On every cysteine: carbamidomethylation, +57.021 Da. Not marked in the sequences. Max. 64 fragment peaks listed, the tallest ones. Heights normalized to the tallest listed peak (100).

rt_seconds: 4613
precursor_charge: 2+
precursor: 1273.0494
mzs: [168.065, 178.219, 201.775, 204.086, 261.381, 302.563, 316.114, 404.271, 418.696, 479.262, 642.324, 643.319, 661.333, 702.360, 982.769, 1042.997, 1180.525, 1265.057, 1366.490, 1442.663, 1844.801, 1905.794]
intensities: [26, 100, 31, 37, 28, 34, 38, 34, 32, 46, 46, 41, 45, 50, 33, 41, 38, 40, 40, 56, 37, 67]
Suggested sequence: ELVHYYEQTSDMMTDAVNENR
Posterior probability: 60%
Measured neutral mass: 2544.084 Da
Matched peaks:
479.262	b4
642.324	b5
702.360	y6
1180.525	y10

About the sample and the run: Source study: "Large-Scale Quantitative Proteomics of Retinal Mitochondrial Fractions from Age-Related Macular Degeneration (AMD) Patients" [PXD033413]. This sample is of Homo sapiens origin. The sample: material: retinal pigment epithelium, organelle-enriched fraction; clinical group: early AMD (Minnesota Grading System stage 2). The proteins were cleaved with trypsin. Instrument of acquisition: Orbitrap Fusion Lumos.